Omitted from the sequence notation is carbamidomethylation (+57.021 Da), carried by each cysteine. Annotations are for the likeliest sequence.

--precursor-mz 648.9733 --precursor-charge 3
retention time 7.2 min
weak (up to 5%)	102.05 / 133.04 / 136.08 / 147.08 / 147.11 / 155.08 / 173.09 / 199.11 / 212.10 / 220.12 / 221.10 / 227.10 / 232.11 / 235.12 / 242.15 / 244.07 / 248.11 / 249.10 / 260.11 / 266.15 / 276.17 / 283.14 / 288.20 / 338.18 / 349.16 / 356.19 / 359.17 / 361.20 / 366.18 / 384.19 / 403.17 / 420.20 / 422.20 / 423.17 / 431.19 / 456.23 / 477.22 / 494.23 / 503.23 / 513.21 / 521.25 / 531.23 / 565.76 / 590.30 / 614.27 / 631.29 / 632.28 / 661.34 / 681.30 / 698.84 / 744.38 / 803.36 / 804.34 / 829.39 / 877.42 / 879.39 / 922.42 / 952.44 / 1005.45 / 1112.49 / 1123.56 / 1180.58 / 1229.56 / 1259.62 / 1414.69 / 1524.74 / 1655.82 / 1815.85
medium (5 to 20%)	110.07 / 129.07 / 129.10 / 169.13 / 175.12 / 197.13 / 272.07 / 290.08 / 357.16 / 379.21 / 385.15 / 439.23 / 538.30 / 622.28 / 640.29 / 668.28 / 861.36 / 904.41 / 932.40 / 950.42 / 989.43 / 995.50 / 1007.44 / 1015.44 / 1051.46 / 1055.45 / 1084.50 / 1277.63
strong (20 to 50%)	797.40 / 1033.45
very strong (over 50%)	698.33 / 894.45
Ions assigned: 175.12 = y1 +R, 276.17 = y2 +T, 439.23 = y3 +Y, 220.12 = y3²⁺, 538.30 = y4 +V, 698.33 = y5 +C, 797.40 = y6 +V, 894.45 = y7 +P, 995.50 = y8 +T, 1123.56 = y10 +GA, 1180.58 = y11 +G, 1277.63 = y12 +P, 1414.69 = y13 +H, 1655.82 = y15 +LQ, 1815.85 = y16 +C, 290.08 = b2 +EC, 531.23 = b4 +LQ, 668.28 = b5 +H, 879.39 = b8 +PGG, 950.42 = b9 +A, 1051.46 = b10 +T, 422.20 = y3-NH3, 681.30 = y5-NH3, 877.42 = y7-NH3, 1259.62 = y12-H2O, 698.84 = y13-H2O²⁺, 1524.74 = y14-H2O, 272.07 = b2-H2O, 385.15 = b3-H2O, 513.21 = b4-H2O, 804.34 = b7-H2O, 861.36 = b8-H2O, 431.19 = b8-H2O²⁺, 932.40 = b9-H2O, 1033.45 = b10-H2O, 565.76 = b11-H2O²⁺, 102.05 = a1, 640.29 = a5, 922.42 = a9, 129.07 = internal GA, 155.08 = internal PG, 169.13 = internal PV-CO, 173.09 = internal AT, 197.13 = internal PV, 199.11 = internal TP, 212.10 = internal PGG, 232.11 = internal VC-CO, 235.12 = internal HP, 242.15 = internal LQ, 260.11 = internal VC, 283.14 = internal PGGA, 349.16 = internal HPGG, 357.16 = internal PVC, 379.21 = internal LQH, 384.19 = internal PGGAT, 420.20 = internal QHPG, 423.17 = internal CVY, 456.23 = internal PVCV, 110.07 = H immonium, 133.04 = C(cam) immonium, 136.08 = Y immonium
Assignment: ECLQHPGGATPVCVYTR
Posterior probability: 99%
Precursor mass error: -0.1 ppm; Share of listed intensity explained: 80%; Bond coverage: 15 of 16; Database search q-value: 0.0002; Order not shown by the fragments: L3-Q4

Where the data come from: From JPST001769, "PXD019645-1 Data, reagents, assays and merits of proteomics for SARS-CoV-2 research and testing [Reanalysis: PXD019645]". Proteins were cut into peptides with trypsin. Spectrometer: Orbitrap Fusion Lumos.